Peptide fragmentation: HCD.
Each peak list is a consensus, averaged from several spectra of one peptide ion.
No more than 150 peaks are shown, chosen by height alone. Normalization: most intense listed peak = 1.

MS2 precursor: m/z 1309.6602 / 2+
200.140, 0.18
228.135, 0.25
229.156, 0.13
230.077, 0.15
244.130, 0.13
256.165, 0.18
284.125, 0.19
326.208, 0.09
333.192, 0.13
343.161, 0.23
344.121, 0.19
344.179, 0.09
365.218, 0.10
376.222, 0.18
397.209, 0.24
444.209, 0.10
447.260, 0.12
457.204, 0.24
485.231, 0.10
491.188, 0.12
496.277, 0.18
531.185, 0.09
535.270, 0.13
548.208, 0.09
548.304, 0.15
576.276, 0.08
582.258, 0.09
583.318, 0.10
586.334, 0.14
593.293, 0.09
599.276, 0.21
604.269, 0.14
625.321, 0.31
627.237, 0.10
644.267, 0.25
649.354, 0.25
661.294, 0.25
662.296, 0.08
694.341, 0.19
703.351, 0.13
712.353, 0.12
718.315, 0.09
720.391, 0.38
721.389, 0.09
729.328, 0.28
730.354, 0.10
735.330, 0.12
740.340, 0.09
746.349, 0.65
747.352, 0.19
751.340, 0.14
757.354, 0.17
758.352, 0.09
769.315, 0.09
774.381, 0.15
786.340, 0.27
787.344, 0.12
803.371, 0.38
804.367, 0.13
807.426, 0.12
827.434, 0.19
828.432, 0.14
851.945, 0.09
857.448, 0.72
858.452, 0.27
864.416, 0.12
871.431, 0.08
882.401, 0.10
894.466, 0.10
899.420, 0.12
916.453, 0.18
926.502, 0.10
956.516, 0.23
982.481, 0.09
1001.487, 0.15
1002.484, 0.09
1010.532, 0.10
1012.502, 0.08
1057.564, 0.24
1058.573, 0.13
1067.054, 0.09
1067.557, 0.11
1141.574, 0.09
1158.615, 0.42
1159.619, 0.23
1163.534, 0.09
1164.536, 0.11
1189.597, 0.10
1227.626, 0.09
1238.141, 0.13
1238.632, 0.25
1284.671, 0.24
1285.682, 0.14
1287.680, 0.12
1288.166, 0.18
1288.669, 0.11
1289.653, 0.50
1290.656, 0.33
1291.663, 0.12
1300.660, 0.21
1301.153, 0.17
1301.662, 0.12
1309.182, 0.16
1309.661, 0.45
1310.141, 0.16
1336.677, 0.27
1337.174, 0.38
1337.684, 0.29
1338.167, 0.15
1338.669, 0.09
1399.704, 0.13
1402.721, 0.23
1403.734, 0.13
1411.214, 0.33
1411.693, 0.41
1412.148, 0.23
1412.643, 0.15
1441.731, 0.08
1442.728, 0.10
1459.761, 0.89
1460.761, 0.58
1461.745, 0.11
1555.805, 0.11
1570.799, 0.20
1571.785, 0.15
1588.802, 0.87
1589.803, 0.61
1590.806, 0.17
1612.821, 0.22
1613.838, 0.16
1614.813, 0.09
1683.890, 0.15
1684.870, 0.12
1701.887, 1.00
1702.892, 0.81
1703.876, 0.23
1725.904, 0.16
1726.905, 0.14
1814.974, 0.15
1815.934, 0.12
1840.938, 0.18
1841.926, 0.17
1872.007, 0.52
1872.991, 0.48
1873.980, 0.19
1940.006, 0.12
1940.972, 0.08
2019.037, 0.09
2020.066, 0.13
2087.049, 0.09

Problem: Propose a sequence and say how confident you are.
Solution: {"VIND(+43.99)NFGIIEGLMTTVHATTATQK": "99%"}

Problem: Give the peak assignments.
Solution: y3 (376.222) | y4 (447.260) | y5 (548.304) | y6 (649.354) | y7 (720.391) | y8 (857.448) | y9 (956.516) | y10 (1057.564) | y11 (1158.615) | y12 (1289.653) | y14 (1459.761) | y15 (1588.802) | y16 (1701.887) | y17 (1814.974) | y18 (1872.007) | y20^2 (1067.054) | y15-H2O (1570.799) | y16-H2O (1683.890) | y16-NH3 (1684.870) | b5-H2O (582.258) | b6-H2O (729.328) | b7-H2O (786.340) | b8-H2O (899.420) | b9-H2O (1012.502) | precursor-H2O^2 (1300.660) | precursor^2 (1309.661) | IN-CO internal (200.140) | IN internal (228.135) | y7 iso1 (721.389) | b7-H2O iso1 (787.344) | y8 iso1 (858.452) | y10 iso1 (1058.573) | y20^2 iso1 (1067.557) | y11 iso1 (1159.619) | y12 iso1 (1290.656) | y12 iso2 (1291.663) | precursor-H2O^2 iso1 (1301.153) | precursor-H2O^2 iso2 (1301.662) | y14 iso1 (1460.761) | y14 iso2 (1461.745) | y15-H2O iso1 (1571.785) | y15 iso1 (1589.803) | y15 iso2 (1590.806) | y16 iso1 (1702.892) | y16 iso2 (1703.876) | y18 iso1 (1872.991) | y18 iso2 (1873.980)

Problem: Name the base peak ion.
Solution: The m/z 1701.887 peak is y16, meaning the last 16 residues (IEGLMTTVHATTATQK), charge 1+.

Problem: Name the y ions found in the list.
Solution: y3, y4, y5, y6, y7, y8, y9, y10, y11, y12, y14, y15, y16, y17, y18 and y20.

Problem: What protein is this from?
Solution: Glyceraldehyde-3-phosphate dehydrogenase A (gapA, P0A9B2), residues 161 to 184.

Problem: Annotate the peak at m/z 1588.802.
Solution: The m/z 1588.802 peak is y15, meaning the last 15 residues (EGLMTTVHATTATQK), charge 1+.